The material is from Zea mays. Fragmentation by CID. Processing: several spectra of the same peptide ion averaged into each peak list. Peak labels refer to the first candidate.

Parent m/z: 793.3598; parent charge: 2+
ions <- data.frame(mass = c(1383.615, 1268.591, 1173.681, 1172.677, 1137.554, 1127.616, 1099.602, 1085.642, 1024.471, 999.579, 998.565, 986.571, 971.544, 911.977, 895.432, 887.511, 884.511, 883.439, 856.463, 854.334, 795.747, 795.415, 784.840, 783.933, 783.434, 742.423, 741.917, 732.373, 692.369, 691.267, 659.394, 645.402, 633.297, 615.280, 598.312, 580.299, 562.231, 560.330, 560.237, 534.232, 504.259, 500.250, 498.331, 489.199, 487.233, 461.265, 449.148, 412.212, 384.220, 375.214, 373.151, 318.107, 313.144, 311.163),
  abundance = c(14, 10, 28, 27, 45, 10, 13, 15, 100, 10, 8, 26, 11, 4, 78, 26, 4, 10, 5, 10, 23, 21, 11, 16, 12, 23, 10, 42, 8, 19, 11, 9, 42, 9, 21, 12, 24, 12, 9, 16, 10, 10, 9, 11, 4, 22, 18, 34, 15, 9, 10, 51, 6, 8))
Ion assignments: y8 (1024.471), y7 (895.432), b3 (318.107), y9 (1137.554), y6 (732.373), y5 (633.297), b5 (562.231), b6 (691.267), b4 (449.148), a5 (534.232), y11 (1383.615), precursor-NH3²⁺ (784.840), int DMLE (489.199), y4 (504.259), y10 (1268.591), b7 (854.334), y5-H2O (615.280), y3 (375.214), y4-NH3 (487.233)
First choice: AMDMLEYVEEVEK
Estimated confidence: 0.99
Other candidates: none in contention
PTMs: none | Monoisotopic mass: 1584.7051 Da | Order taken from the database: A1-M2, V11-K13